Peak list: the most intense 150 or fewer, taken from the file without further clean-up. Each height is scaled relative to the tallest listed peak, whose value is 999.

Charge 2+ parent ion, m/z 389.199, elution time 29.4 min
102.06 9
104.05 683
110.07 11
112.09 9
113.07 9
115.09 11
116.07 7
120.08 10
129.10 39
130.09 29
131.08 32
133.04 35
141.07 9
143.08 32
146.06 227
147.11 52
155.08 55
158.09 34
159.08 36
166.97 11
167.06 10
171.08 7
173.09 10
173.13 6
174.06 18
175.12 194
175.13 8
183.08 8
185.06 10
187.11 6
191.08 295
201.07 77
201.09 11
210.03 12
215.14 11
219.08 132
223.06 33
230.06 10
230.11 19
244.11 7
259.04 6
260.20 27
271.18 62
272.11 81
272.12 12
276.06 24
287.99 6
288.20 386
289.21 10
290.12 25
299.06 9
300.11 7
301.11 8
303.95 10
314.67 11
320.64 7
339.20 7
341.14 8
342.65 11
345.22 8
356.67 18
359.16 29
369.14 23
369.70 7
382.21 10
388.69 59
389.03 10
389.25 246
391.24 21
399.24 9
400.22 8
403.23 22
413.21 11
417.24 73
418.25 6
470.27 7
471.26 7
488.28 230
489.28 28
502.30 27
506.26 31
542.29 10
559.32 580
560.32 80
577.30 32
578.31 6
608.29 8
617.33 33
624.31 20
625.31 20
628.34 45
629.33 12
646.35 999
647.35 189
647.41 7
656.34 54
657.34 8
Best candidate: MSAAELR, probability 99%
Theoretical neutral mass: 776.3851 Da
Share of listed intensity explained: 76%
Bonds covered: 6 of 6
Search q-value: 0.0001
Taxon: Mus musculus
Precursor neutral mass: 776.383 Da
Fragment ions:
- 175.12: y1
- 288.20: y2
- 417.24: y3
- 488.28: y4
- 559.32: y5
- 646.35: y6
- 219.08: b2
- 290.12: b3
- 158.09: y1-NH3
- 271.18: y2-NH3
- 399.24: y3-H2O
- 400.22: y3-NH3
- 470.27: y4-H2O
- 471.26: y4-NH3
- 542.29: y5-NH3
- 628.34: y6-H2O
- 629.33: y6-NH3
- 314.67: y6-H2O^2
- 201.07: b2-H2O
- 272.11: b3-H2O
- 191.08: a2
- 115.09: AA-CO internal
- 131.08: SA-CO internal
- 141.07: SA-H2O internal
- 143.08: AA internal
- 159.08: SA internal
- 173.09: AE-CO internal
- 183.08: AE-H2O internal
- 201.09: AE internal
- 230.11: SAA internal
- 272.12: AAE internal
- 359.16: SAAE internal
- 102.06: Imm-E
- 104.05: Imm-M
- 112.09: Imm-R-NH3
- 289.21: y2 13C
- 418.25: y3 13C
- 489.28: y4 13C
- 560.32: y5 13C
- 647.35: y6 13C

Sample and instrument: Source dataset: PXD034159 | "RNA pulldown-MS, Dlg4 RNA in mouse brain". This one is from Mus musculus. Sample conditions: material: brain lysate; extract: RNA pulldown eluate (biotin elution). Protease: trypsin. Instrument: Q Exactive HF.